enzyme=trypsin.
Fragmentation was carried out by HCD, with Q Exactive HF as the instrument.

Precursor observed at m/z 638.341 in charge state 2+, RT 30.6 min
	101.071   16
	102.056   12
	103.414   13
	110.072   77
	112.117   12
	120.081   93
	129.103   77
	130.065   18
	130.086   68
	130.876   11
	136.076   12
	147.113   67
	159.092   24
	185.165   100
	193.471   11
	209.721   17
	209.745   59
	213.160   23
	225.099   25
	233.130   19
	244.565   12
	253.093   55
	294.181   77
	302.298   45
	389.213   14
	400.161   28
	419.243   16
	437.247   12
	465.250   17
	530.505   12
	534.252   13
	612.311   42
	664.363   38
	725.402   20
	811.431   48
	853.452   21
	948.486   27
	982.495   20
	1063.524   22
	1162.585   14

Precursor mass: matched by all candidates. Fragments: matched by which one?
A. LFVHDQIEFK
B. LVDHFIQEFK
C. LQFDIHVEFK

B, that is, LVDHFIQEFK. For the b and y ions, the match counts are 7 for A, 13 for B and 6 for C.

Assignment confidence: 99%
Peak annotations:
101.07: Q immonium
102.06: E immonium
110.07: H immonium
120.08: F immonium
129.10: y1-H2O
130.09: y1-NH3
147.11: y1
185.17: a2
213.16: b2
225.10: internal DH-CO
253.09: internal DH
294.18: y2
400.16: internal DHF
437.25: a4
465.25: b4
534.25: y4-NH3
612.31: b5
664.36: y5
725.40: b6
811.43: y6
853.45: b7
948.49: y7
982.50: b8
1063.52: y8
1162.59: y9